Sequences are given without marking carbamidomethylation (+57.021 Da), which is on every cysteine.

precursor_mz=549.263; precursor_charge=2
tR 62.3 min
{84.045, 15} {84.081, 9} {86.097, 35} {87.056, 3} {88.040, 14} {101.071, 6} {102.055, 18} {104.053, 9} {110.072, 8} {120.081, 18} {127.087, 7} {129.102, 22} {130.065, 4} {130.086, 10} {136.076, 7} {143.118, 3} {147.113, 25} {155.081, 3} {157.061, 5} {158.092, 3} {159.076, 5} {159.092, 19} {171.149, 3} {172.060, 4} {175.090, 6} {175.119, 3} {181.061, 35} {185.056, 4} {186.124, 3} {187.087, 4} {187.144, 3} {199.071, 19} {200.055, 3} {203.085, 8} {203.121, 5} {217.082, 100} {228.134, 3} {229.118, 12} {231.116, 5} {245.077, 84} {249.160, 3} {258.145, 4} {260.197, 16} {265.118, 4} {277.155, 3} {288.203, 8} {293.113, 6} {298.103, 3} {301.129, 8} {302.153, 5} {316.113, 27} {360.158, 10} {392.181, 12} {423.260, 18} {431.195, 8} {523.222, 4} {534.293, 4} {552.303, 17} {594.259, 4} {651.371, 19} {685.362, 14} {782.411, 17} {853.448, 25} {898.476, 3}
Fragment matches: y1 147.11, y2 260.20, y3 423.26, y4 552.30, y5 651.37, y6 782.41, y7 853.45, b2 245.08, b3 316.11, y1-H2O 129.10, y1-NH3 130.09, y4-H2O 534.29, b3-H2O 298.10, a1 88.04, a2 217.08, internal-AM-CO 175.09, internal-AM 203.09, internal-MV-CO 203.12, internal-VE 229.12, internal-MV 231.12, internal-YL-CO 249.16, internal-EY-CO 265.12, internal-YL 277.16, internal-EY 293.11, internal-AMV 302.15, internal-MVE 360.16, internal-VEY 392.18, internal-EAMV 431.20, internal-MVEY 523.22, imm E-H2O 84.05, imm K-NH3 84.08, imm L/I 86.10, imm E 102.06, imm M 104.05, imm Y 136.08
Possible sequences:
* DEAMVEYLK (99%)
Chemical formula: C48H76N10O17S
Intensity explained: 74%
Cleavages seen: 7 of 8
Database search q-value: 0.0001
Neutral mass: 1096.511 Da
Residues whose order the peaks leave open: D1-E2

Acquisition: Proteolytic enzyme: trypsin. The instrument used was Q Exactive.